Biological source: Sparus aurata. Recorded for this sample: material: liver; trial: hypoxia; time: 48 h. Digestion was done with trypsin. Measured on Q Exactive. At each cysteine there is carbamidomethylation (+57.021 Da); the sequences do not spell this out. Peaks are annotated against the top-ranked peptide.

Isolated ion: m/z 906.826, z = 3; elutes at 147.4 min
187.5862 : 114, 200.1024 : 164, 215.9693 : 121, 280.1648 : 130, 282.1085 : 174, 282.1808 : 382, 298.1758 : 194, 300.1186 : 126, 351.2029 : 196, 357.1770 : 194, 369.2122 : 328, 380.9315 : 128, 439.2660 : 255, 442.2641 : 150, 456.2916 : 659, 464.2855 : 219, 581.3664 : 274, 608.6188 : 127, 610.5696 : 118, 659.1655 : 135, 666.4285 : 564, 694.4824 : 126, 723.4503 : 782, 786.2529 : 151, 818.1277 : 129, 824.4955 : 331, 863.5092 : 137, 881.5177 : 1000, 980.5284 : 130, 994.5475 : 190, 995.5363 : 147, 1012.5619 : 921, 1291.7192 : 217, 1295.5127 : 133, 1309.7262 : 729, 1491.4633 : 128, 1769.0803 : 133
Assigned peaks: 456.29 -> y4 | 666.43 -> y6 +PI | 723.45 -> y7 +G | 824.50 -> y8 +T | 881.52 -> y9 +G | 1012.56 -> y10 +M | 1309.73 -> y13 +PSI | 282.18 -> b3 +PLA | 369.21 -> b4 +S | 581.37 -> b6 +IV | 439.27 -> y4-17 | 863.51 -> y9-18 | 994.55 -> y10-18 | 995.54 -> y10-17 | 1291.72 -> y13-18 | 351.20 -> b4-18 | 464.29 -> b5-18 | 200.10 -> internal AQ | 280.16 -> internal PSI-18 | 282.11 -> internal DPS-18 | 298.18 -> internal PSI | 300.12 -> internal DPS | 357.18 -> internal AGLD
Possible identities:
#1 PLASIVSWAQAGLDPSIMGTGPIPAIR - 0.90
Modified residues: none
Backbone bonds with an ion: 10 of 26
Species: Sparus aurata
Measured neutral mass: 2717.456 Da
Residues whose order the peaks leave open: P1-A3, I5-V6, S7-D14, P15-I17, P22-I23, P24-R27